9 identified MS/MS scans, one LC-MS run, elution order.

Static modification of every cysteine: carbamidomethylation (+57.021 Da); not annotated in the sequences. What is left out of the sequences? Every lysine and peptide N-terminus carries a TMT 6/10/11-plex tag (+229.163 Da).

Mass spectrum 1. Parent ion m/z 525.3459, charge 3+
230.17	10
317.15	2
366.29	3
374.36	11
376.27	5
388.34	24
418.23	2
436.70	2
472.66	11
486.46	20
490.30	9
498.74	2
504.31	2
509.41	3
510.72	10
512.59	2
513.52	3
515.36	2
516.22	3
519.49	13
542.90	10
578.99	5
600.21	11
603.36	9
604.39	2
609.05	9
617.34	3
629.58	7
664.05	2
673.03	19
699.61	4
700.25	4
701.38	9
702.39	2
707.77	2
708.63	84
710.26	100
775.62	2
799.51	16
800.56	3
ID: STKPVLNK (high)
Precursor mass error: -0.8 ppm | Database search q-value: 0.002 | Residues the ladder does not order: P4-V5
Fragment matches: b1 at 317.15; y1 at 376.27; b3^2 at 388.34; b2 at 418.23; b5^2 at 486.46; y2 at 490.30; precursor-18^3 at 519.49; b6^2 at 542.90; y6^2 at 578.99; b7^2 at 600.21; y3 at 603.36; y3+i at 604.39; y7^2 at 629.58; y5 at 799.51; y5+i at 800.56

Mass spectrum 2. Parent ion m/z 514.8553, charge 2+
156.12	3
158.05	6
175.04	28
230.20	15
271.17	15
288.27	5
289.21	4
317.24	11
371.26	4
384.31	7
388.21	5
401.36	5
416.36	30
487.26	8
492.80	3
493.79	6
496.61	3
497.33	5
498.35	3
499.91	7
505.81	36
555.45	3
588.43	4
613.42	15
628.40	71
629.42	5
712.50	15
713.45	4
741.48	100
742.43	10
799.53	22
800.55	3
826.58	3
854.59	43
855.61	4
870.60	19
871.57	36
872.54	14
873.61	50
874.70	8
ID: SVVLLLR (high)
Precursor mass error: +0.4 ppm | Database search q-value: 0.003 | Residues the ladder does not order: V3-L4
Fragment matches: y1-17 at 158.05; y1 at 175.04; y2-17 at 271.17; y2 at 288.27; b1 at 317.24; y3-17 at 384.31; a2 at 388.21; y3 at 401.36; b2 at 416.36; a3 at 487.26; precursor-18^2 at 505.81; y5 at 613.42; b4 at 628.40; b4+i at 629.42; y6 at 712.50; b5 at 741.48; b5+i at 742.43; a6 at 826.58; b6 at 854.59; b6+i at 855.61

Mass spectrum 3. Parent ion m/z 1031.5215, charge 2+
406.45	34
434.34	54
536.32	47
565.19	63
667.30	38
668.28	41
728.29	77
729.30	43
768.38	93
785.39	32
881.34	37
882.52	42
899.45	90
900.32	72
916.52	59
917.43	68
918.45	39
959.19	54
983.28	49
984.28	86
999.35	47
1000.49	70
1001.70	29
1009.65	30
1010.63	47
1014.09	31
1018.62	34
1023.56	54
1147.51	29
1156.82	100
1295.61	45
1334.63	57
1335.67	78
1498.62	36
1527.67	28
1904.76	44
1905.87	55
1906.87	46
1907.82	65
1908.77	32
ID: GFMYGNQPGLTMCK (high)
Precursor mass error: +1.6 ppm | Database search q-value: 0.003 | Residues the ladder does not order: G1-F2, Q7-L10, C13-K14
Fragment matches: b2 at 434.34; y2 at 536.32; b3 at 565.19; y3 at 667.30; y10^2 at 668.28; b4 at 728.29; b4+i at 729.30; y4 at 768.38; b5 at 785.39; y5 or b6-18 at 881.34; b6 at 899.45; y10 at 1334.63

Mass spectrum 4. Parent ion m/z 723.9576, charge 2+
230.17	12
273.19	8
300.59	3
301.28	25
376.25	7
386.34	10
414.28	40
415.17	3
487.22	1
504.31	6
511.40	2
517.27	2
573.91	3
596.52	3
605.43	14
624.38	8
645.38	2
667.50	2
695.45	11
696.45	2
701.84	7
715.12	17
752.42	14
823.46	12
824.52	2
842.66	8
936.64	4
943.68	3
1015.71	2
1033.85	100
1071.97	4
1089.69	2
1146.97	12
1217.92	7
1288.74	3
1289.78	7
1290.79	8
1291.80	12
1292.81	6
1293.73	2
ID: ALPLAFTQK (high)
Precursor mass error: -0.4 ppm | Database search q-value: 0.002 | Residues the ladder does not order: none
Fragment matches: a1 at 273.19; b1 at 301.28; y1 at 376.25; a2 at 386.34; b2 at 414.28; b2+i at 415.17; y2 at 504.31; b3 at 511.40; y7^2 at 517.27; y8^2 at 573.91; a4 at 596.52; y3 at 605.43; b4 at 624.38; b5 at 695.45; b5+i at 696.45; precursor-18^2 at 715.12; y4 at 752.42; y5 at 823.46; b6 at 842.66; y6 at 936.64; b7 at 943.68; y7-18 at 1015.71; y7 at 1033.85; y8 at 1146.97

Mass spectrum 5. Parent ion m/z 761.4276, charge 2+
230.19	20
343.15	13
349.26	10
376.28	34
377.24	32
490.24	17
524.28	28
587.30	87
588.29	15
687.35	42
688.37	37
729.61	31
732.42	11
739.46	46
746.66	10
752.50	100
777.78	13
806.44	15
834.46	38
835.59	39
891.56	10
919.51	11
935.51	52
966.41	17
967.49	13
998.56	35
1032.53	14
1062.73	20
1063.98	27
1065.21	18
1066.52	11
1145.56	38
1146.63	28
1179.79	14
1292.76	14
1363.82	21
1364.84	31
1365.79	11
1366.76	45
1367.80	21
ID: FFYFTPNK (high)
Precursor mass error: -1.8 ppm | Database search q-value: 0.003 | Residues the ladder does not order: none
Fragment matches: a1 at 349.26; y1 at 376.28; y2 at 490.24; b2 at 524.28; y3 at 587.30; y3+i at 588.29; b3 at 687.35; y4 at 688.37; precursor-18^2 at 752.50; a4 at 806.44; b4 at 834.46; y5 at 835.59; b5 at 935.51; y6 at 998.56; b6 at 1032.53; y7 at 1145.56; b7 at 1146.63

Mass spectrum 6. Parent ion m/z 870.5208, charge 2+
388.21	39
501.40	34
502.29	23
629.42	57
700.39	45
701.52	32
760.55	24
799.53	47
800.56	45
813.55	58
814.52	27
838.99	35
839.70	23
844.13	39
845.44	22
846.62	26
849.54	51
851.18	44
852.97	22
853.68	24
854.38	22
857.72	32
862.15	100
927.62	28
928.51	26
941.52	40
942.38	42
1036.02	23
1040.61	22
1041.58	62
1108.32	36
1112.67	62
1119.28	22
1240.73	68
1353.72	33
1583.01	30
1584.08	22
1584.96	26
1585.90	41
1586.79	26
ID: SALQAVQGLLVAQGR (fairly high)
Precursor mass error: +0.8 ppm | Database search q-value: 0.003 | Residues the ladder does not order: S1-A2, G8-R15
Fragment matches: b2 at 388.21; b3 at 501.40; b4 at 629.42; b5 at 700.39; b6 at 799.53; y8 at 813.55; y8+i at 814.52; b7 at 927.62; y9 at 941.52; y10 at 1040.61

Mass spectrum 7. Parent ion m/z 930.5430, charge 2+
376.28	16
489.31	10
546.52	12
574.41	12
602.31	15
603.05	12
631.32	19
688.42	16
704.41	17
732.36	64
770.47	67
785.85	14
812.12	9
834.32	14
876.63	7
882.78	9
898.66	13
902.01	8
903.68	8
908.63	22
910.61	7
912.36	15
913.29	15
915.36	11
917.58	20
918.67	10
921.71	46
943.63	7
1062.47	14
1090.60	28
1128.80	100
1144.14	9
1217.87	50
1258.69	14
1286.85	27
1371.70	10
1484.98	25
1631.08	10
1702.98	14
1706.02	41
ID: TGWGTPNFPALLK (high)
Precursor mass error: +0.2 ppm | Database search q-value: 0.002 | Residues the ladder does not order: T1-W3, P6-N7, P9-A10
Fragment matches: y1 at 376.28; y2 at 489.31; a3 at 546.52; b3 at 574.41; y3 at 602.31; b4 at 631.32; a5 at 704.41; b5 at 732.36; y5 at 770.47; y6 at 917.58; y6+i at 918.67; precursor-18^2 at 921.71; b7 at 943.63; b8 at 1090.60; y8 at 1128.80; b10 at 1258.69; y10 at 1286.85; b11 at 1371.70; b12 at 1484.98

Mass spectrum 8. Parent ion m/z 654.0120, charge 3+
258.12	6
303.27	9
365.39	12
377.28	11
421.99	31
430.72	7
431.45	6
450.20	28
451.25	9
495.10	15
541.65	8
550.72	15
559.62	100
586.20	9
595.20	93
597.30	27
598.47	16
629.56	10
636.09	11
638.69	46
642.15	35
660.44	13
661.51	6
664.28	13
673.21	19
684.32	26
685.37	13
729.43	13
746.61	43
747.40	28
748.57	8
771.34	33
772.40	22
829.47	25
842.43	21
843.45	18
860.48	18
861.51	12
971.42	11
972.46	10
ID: FPSVSLQEASSFFQR selected as M+1 (high)
Residues the ladder does not order: P2-V4, S5-L6, Q14-R15
Fragment matches: y2 at 303.27; b1 at 377.28; y7^2 at 421.99; b6^2 at 430.72; y3 at 450.20; y3+i at 451.25; b7^2 at 495.10; b8^2 at 559.62; b9^2 at 595.20; y4 at 597.30; b10-18^2 at 629.56; b10^2 at 638.69; b4 at 660.44; b4+i at 661.51; y5 at 684.32; y5+i at 685.37; b5-18 at 729.43; b12-18^2 at 746.61; y6 at 771.34; y7 at 842.43; b6 at 860.48; b6+i at 861.51; y8 at 971.42

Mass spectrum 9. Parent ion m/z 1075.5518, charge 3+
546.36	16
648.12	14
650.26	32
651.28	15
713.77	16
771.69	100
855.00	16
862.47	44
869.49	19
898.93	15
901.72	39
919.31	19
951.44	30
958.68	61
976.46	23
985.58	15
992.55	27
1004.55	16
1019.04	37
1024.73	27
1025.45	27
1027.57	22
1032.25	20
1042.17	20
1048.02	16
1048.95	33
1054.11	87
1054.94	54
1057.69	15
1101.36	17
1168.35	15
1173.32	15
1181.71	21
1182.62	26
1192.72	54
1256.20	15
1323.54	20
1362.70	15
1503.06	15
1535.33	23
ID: YFKPGMPFDLM[Oxidation]VFVTNPDGSPAYR selected as M+1 (fairly high)
Residues the ladder does not order: Y1-M6, P7-F8, L10-M11, V14-T15, P17-D18, G19-R24
Fragment matches: y6 at 650.26; y6+i at 651.28; b8^2 at 713.77; b9^2 at 771.69; y8 at 862.47; a3 at 869.49; b11^2 at 901.72; b12^2 at 951.44; y9 at 976.46; b13^2 at 1024.73; b16^2 at 1181.71; b6 at 1182.62; y12 at 1323.54

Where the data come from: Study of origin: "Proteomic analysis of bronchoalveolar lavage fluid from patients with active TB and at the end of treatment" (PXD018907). Species sampled: Homo sapiens. BALF supernatant filtered, concentrated, albumin/IgG depleted, acetone precipitated, FASP trypsin digestion, TMT 10-plex labelling, pooled, C18 StageTip high-pH fractionation (10 fractions); nanoLC C18, Orbitrap Fusion Lumos, positive DDA SPS-MS3. Conditions of this sample: material: bronchoalveolar lavage fluid supernatant; mixed groups: active TB pretreatment and end of treatment in one TMT set; extract: albumin and IgG depleted, C18 StageTip fractionated peptides; fraction: fraction 9. The proteins were cleaved with trypsin. Fragmentation was carried out by CID, with Orbitrap Fusion Lumos as the instrument. Fragment masses are of low resolution, good to about 0.5 m/z.